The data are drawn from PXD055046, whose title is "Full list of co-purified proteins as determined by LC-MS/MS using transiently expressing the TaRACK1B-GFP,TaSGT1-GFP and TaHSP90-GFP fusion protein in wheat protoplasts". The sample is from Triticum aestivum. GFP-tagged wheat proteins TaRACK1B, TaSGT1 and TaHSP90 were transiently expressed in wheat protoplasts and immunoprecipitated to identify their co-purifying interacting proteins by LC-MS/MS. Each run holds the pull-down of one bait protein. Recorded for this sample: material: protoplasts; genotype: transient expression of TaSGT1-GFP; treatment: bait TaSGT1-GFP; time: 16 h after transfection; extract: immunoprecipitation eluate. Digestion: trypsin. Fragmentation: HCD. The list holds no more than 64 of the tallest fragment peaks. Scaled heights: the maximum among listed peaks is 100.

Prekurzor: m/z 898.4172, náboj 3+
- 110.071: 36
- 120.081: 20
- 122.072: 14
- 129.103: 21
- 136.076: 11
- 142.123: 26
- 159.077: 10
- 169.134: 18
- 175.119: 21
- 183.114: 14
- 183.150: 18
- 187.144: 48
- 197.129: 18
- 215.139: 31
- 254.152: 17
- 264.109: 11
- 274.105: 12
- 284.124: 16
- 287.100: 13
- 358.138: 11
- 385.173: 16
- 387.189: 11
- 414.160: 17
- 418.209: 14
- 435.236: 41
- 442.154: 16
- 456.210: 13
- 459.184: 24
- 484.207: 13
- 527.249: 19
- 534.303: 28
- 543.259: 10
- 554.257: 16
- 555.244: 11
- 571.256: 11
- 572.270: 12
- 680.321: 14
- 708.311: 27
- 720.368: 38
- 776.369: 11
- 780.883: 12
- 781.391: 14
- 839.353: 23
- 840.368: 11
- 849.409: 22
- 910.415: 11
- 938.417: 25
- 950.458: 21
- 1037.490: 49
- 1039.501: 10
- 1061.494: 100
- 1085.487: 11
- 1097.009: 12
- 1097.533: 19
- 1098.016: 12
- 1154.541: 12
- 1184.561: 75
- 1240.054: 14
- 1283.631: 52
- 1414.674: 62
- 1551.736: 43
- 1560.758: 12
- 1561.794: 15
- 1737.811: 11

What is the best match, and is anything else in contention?
LTGDNAPGETWHMVFSTEGEVPYR
Est. probability: 99%

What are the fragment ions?
175.119 y1 +R | 435.236 y3 +PY | 534.303 y4 +V | 720.368 y6 +GE | 849.409 y7 +E | 950.458 y8 +T | 1037.490 y9 +S | 1184.561 y10 +F | 1283.631 y11 +V | 1414.674 y12 +M | 1551.736 y13 +H | 776.369 y13²⁺ | 1737.811 y14 +W | 1061.494 y18²⁺ | 1097.009 y19²⁺ +A | 1240.054 y22²⁺ +GDN | 215.139 b2 +LT | 387.189 b4 +GD | 572.270 b6 +NA | 418.209 y3-NH3 | 197.129 b2-H2O | 254.152 b3-H2O | 484.207 b5-NH3 | 554.257 b6-H2O | 555.244 b6-NH3 | 938.417 b10-H2O | 187.144 a2 | 159.077 int. TG | 274.105 int. TGD | 284.124 int. PGE | 287.100 int. GDN | 358.138 int. GDNA | 385.173 int. PGET | 571.256 int. PGETW | 708.311 int. PGETWH | 110.071 imm(H) | 120.081 imm(F) | 136.076 imm(Y)

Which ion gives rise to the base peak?
The ion at m/z 1061.494 is y18²⁺, corresponding to the last 18 residues (PGETWHMVFSTEGEVPYR), charge 2+.